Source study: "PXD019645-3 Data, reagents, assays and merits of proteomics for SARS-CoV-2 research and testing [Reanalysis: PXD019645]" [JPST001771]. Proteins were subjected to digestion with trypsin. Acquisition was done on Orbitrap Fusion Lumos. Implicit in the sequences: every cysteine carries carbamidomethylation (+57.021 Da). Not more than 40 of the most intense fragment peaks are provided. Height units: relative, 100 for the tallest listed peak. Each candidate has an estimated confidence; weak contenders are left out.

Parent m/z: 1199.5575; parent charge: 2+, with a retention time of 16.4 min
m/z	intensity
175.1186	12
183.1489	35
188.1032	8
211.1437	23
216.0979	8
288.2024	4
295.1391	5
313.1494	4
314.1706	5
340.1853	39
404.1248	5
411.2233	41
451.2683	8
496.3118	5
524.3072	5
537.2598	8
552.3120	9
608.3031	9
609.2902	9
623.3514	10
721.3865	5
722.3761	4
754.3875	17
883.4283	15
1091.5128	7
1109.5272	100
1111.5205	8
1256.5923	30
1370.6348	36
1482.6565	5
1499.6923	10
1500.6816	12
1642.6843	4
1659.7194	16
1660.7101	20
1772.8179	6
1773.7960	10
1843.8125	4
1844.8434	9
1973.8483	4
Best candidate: NTPIEALCENFPEEMATYLR
Confidence: very strong
Other possibilities: none
Theoretical neutral mass: 2397.0981 Da; Precursor error: +1.0 ppm; Observed mass: 2397.100 Da; Order not fixed by the main ion series: N1-T2, I4-E5, P12-E13
Fragment matches:
175.1186	12	y1
183.1489	35	int(PI-CO)
188.1032	8	a2
211.1437	23	int(PI)
216.0979	8	b2
288.2024	4	y2
295.1391	5	b3-H2O
313.1494	4	b3
314.1706	5	int(IEA)
340.1853	39	int(PIE)
404.1248	5	int(CEN)
411.2233	41	int(PIEA)
451.2683	8	y3
496.3118	5	?
524.3072	5	int(PIEAL)
537.2598	8	b5-H2O
552.3120	9	y4
608.3031	9	b6-H2O
609.2902	9	b6-NH3
623.3514	10	y5
721.3865	5	b7-H2O
722.3761	4	b7-NH3
754.3875	17	y6
883.4283	15	y7
1091.5128	7	y9-H2O
1109.5272	100	y9
1111.5205	8	?
1256.5923	30	y10
1370.6348	36	y11
1482.6565	5	y12-NH3
1499.6923	10	y12
1500.6816	12	?
1642.6843	4	y13-NH3
1659.7194	16	y13
1660.7101	20	y13 13C
1772.8179	6	y14
1773.7960	10	?
1843.8125	4	y15
1844.8434	9	?
1973.8483	4	?